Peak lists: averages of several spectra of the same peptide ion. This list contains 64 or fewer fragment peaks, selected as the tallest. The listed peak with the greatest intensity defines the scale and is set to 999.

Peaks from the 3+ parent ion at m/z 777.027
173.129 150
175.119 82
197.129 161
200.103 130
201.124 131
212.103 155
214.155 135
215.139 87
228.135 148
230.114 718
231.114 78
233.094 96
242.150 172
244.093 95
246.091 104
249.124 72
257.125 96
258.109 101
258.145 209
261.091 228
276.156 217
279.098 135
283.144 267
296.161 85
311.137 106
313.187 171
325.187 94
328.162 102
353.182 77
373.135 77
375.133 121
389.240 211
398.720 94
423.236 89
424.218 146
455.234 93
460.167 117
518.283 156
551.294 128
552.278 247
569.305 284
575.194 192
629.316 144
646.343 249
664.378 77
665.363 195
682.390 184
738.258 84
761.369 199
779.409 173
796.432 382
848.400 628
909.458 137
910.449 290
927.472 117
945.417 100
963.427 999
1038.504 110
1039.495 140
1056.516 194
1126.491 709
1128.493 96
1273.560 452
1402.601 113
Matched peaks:
  963.43 y(8)
  230.11 QE-CO internal
  1126.49 y(9)
  848.40 y(7)
  1273.56 y(10)
  796.43 b(7)
  910.45 b(8)-NH3
  569.31 b(5)
  283.14 FY-CO internal
  646.34 y(5)
  552.28 b(5)-NH3
  261.09 ME internal
  276.16 y(2)
  389.24 y(3)
  258.15 y(2)-H2O
  761.37 y(6)
  665.36 b(6)-NH3
  1056.52 b(9)
  682.39 b(6)
  779.41 b(7)-NH3
  242.15 b(2)
  313.19 b(3)
  518.28 y(4)
  228.14 LN internal
  424.22 b(4)-NH3
  629.32 y(5)-NH3
  1039.50 b(9)-NH3
  909.46 b(8)-H2O
  214.16 a(2)
  279.10 YD internal
  200.10 AQ internal
  551.29 b(5)-H2O
  375.13 NME internal
  460.17 SDQE internal
  927.47 b(8)
  1402.60 y(11)
  1038.50 b(9)-H2O
  311.14 FY internal
  246.09 NM internal
  328.16 AQQ internal
  258.11 QE internal
  945.42 y(8)-H2O
  257.13 QQ internal
  233.09 ME-CO internal
  244.09 DQ internal
  423.24 b(4)-H2O
  296.16 b(3)-NH3
  231.11 QE-CO internal+i
  373.14 DQE internal
  664.38 b(6)-H2O
Match: QLAQQLNMEFYDSDQEIEK (99%)
Formula: C100H153N25O37S
Theoretical neutral mass: 2328.0580 Da
Bond coverage: 15 of 18
Source protein: Shikimate kinase 1 (aroK, P0A6D7)
Residues: 23-41
Organism: Escherichia coli

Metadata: Species sampled: Escherichia coli. Peptides were fragmented with HCD.